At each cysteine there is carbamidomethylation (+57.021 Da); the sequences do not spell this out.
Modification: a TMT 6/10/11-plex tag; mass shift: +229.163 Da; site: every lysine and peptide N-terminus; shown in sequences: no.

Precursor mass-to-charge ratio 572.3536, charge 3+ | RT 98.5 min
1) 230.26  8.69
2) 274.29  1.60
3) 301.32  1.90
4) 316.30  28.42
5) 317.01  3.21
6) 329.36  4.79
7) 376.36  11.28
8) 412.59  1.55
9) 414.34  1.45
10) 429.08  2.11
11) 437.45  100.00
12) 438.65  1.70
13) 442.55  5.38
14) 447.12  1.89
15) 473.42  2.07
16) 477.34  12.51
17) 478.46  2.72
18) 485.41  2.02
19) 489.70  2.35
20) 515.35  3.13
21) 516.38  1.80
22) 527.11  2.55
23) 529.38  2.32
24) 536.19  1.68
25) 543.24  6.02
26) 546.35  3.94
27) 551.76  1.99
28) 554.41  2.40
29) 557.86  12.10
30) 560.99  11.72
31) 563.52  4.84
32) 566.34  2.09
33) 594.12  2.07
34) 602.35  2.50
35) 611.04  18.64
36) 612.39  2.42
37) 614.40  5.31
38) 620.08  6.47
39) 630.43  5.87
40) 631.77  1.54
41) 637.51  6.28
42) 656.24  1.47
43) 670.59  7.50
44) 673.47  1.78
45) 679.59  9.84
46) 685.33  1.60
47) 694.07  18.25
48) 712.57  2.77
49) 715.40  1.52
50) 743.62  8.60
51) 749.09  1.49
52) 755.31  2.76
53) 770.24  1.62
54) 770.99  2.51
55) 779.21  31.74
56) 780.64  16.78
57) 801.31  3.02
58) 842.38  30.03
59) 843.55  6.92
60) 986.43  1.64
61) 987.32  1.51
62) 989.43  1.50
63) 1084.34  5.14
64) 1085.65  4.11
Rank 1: VLSTPDLEVRK (0.99)
Modified residues: only the fixed ones; Chemical formula: C71[13C]8H137N17[15N]2O22; Precursor error: -0.3 ppm; Bond coverage: 7 of 10; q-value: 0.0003; From protein: Coatomer subunit beta (COPB1, P53618); Protein positions: 328-338; Neutral mass: 1714.039 Da; Order taken from the database: P5-D6, L7-E8, V9-R10
Annotated peaks:
y5(2+) 437.45
b6 842.38
y3(2+) 316.30
y10(2+) 694.07
y1 376.36
y4-NH3 743.62
b10(2+) 670.59
b6 M+1 843.55
y9(2+) 637.51
b4 630.43
b2 442.55
y3-NH3 614.40
b1 329.36
y7 1085.65
y2-NH3 515.35
b4-H2O 612.39
b3 529.38
y8(2+) 594.12

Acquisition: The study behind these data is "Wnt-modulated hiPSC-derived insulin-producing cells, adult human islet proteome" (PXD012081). Origin (species): Homo sapiens. Peptides were produced with trypsin as the protease. MS/MS on Orbitrap Fusion, fragmentation by CID. MS2 resolution: low (0.5 m/z tolerance).